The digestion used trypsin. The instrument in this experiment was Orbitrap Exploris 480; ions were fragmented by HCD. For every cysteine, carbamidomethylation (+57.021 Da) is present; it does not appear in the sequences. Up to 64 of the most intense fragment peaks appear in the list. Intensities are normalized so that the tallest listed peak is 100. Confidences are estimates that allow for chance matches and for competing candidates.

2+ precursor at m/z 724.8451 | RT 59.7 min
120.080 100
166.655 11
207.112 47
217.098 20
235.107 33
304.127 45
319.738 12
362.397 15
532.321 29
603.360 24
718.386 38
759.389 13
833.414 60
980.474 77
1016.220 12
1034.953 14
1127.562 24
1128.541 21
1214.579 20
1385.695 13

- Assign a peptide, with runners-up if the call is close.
  FSSFFDDAPIFR
Conf.: secure, 99%

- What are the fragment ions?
  120.080 [immonium F], 980.474 [y8], 833.414 [y7], 207.112 [a2], 304.127 [b3-H2O], 718.386 [y6], 235.107 [b2], 532.321 [y4], 603.360 [y5], 1214.579 [y10], 217.098 [b2-H2O]

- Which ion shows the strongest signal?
  m/z 120.080, ion immonium F, the immonium ion of phenylalanine.

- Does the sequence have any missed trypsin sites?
  No missed cleavages.

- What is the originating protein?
  Probable pre-mRNA-splicing factor ATP-dependent RNA helicase mog-4 (mog-4, O45244), residues 525 to 536.